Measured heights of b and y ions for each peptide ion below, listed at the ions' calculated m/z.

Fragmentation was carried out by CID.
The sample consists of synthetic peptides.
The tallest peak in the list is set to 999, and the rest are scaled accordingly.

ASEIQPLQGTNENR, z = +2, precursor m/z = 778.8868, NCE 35
288.119 50 b3
289.162 20 y2
401.203 120 b4
418.204 20 y3
514.760 30 y9²⁺
529.262 170 b5
532.247 50 y4
578.789 70 y10²⁺
626.314 10 b6
633.295 30 y5
635.331 40 y11²⁺
690.317 240 y6
699.852 30 y12²⁺
739.398 70 b7
818.375 80 y7
867.457 120 b8
924.479 20 b9
931.459 20 y8
1025.526 30 b10
1028.512 999 y9
1139.569 50 b11
1156.571 150 y10
1268.612 20 b12
1269.655 20 y11

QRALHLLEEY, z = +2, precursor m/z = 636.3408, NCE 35
182.081 30 y1
285.167 20 b2
303.677 40 b5²⁺
311.124 50 y2
356.204 30 b3
360.219 80 b6²⁺
402.200 30 y6²⁺
416.761 80 b7²⁺
440.166 40 y3
458.742 30 y7²⁺
469.288 90 b4
481.283 270 b8²⁺
494.261 20 y8²⁺
545.804 999 b9²⁺
553.250 70 y4
572.311 60 y9²⁺
606.347 150 b5
666.334 50 y5
719.431 170 b6
803.393 70 y6
832.515 200 b7
916.477 20 y7
961.558 180 b8
987.515 10 y8
1090.600 50 b9

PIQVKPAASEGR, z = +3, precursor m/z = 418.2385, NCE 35
211.144 283 b2
232.140 133 y2
332.213 33 b6²⁺
339.203 216 b3
344.175 300 y7²⁺
361.183 33 y3
367.732 67 b7²⁺
403.250 83 b8²⁺
408.222 100 y8²⁺
438.271 117 b4
448.215 117 y4
457.756 183 y9²⁺
511.287 33 b10²⁺
519.252 133 y5
521.786 999 y10²⁺
566.366 50 b5
578.328 500 y11²⁺
590.289 67 y6
687.342 316 y7
815.437 33 y8

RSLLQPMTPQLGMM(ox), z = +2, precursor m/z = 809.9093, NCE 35
297.094 106 y2
354.115 64 y3
357.224 64 b3
413.734 42 b7²⁺
467.199 85 y4
470.309 170 b4
512.784 85 b9²⁺
576.813 106 b10²⁺
595.258 64 y5
598.367 999 b5
633.355 128 b11²⁺
661.866 128 b12²⁺
692.311 638 y6
695.420 149 b6
727.386 510 b13²⁺
793.358 574 y7
826.460 106 b7
924.399 42 y8
927.508 468 b8
1021.452 659 y9
1024.561 42 b9
1149.510 85 y10
1152.619 128 b10
1262.594 42 y11
1265.703 149 b11
1322.725 42 b12
1453.765 298 b13

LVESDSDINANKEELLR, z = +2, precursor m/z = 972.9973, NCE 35
288.203 20 y2
342.202 30 b3
401.287 140 y3
429.234 20 b4
530.330 250 y4
544.261 110 b5
600.341 170 y10²⁺
631.293 40 b6
643.815 20 b12²⁺
657.854 50 y11²⁺
659.372 350 y5
701.370 360 y12²⁺
746.320 180 b7
758.884 120 y13²⁺
772.857 30 b14²⁺
787.467 220 y6
802.400 679 y14²⁺
829.399 10 b15²⁺
859.404 190 b8
866.921 839 y15²⁺
885.941 40 b16²⁺
901.510 410 y7
916.455 210 y16²⁺
1044.484 70 b10
1086.590 999 y9
1158.527 30 b11
1199.674 639 y10
1286.622 20 b12
1314.701 200 y11
1401.733 310 y12
1415.665 90 b13
1516.760 100 y13
1544.708 70 b14
1603.792 110 y14
1657.792 30 b15
1732.835 80 y15
1770.876 90 b16

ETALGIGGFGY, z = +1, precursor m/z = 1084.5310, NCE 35
386.171 62 y3
443.193 31 y4
472.240 94 b5
500.214 187 y5
585.324 328 b6
613.298 312 y6
642.346 125 b7
670.320 890 y7
699.367 265 b8
783.404 640 y8
846.436 999 b9
854.441 406 y9
903.457 421 b10
955.488 16 y10

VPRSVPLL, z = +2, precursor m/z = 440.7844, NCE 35
132.102 70 y1
197.128 50 b2
245.186 20 y2
318.695 350 b6²⁺
342.239 460 y3
353.230 20 b3
375.237 999 b7²⁺
391.250 579 y7²⁺
539.330 629 b5
636.383 10 b6
684.440 130 y6
749.467 569 b7
781.493 40 y7

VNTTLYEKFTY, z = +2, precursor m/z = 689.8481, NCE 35
214.119 60 b2
283.129 330 y2
315.166 60 b3
416.214 80 b4
425.703 50 y6²⁺
430.197 190 y3
475.253 40 b8²⁺
482.245 150 y7²⁺
529.298 380 b5
532.769 50 y8²⁺
548.787 80 b9²⁺
558.292 410 y4
583.292 100 y9²⁺
599.311 679 b10²⁺
640.314 579 y10²⁺
821.404 150 b7
850.398 999 y6
949.499 220 b8
963.482 220 y7
1064.530 170 y8
1096.567 529 b9
1165.578 200 y9
1197.615 619 b10
1279.620 10 y10

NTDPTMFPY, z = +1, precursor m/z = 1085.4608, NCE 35
426.202 20 y3
660.266 100 b6
755.343 70 y6
807.334 999 b7
870.370 10 y7
904.387 40 b8

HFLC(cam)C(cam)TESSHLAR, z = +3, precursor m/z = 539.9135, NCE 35
175.119 70 y1
246.156 46 y2
248.653 46 y4²⁺
279.628 23 b4²⁺
285.135 93 b2
292.169 46 y5²⁺
335.685 46 y6²⁺
359.240 70 y3
398.219 46 b3
410.167 23 b6²⁺
450.730 46 y8²⁺
474.689 46 b7²⁺
496.299 139 y4
518.205 349 b8²⁺
530.746 999 y9²⁺
558.249 46 b4
583.331 93 y5
610.761 139 y10²⁺
630.250 93 b10²⁺
667.303 395 y11²⁺
670.363 186 y6
686.792 70 b11²⁺
718.280 46 b5
722.311 93 b12²⁺
740.837 302 y12²⁺
799.406 46 y7
819.328 46 b6
900.453 46 y8
948.370 23 b7
1060.484 23 y9

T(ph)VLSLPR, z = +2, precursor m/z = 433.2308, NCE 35
175.119 60 y1
272.172 200 y2
281.090 200 b2
293.190 30 y5²⁺
342.724 40 y6²⁺
385.256 999 y3
394.174 350 b3
472.288 529 y4
481.206 80 b4
585.372 470 y5
594.290 90 b5
684.440 40 y6
691.343 20 b6

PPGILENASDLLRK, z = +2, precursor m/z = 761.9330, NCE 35
252.134 73 b3
303.214 49 y2
365.218 195 b4
401.743 317 y7²⁺
416.298 49 y3
458.764 73 y8²⁺
478.302 195 b5
523.285 49 y9²⁺
529.382 828 y4
579.828 146 y10²⁺
607.345 244 b6
636.370 49 y11²⁺
644.409 97 y5
664.880 341 y12²⁺
688.880 512 b13²⁺
713.407 999 y13²⁺
721.388 317 b7
731.441 439 y6
792.425 73 b8
802.478 146 y7
879.457 49 b9
916.521 414 y8
994.484 926 b10
1045.564 414 y9
1107.568 49 b11
1158.648 366 y10
1220.652 49 b12
1271.732 49 y11
1328.753 171 y12
1376.753 24 b13
1425.806 49 y13

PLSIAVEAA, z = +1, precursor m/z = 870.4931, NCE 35
298.176 40 b3
411.260 70 b4
460.240 20 y5
482.297 430 b5
573.324 40 y6
581.366 609 b6
660.356 30 y7
710.408 509 b7
781.445 999 b8

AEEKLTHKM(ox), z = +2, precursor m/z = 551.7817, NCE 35
166.053 102 y1
201.087 85 b2
294.148 135 y2
330.130 17 b3
387.221 85 y6²⁺
405.211 34 b7²⁺
431.207 85 y3
451.742 271 y7²⁺
458.225 68 b4
469.259 999 b8²⁺
516.263 237 y8²⁺
532.255 271 y4
571.309 85 b5
645.339 152 y5
672.356 68 b6
773.434 102 y6
809.415 152 b7
902.476 51 y7
937.510 305 b8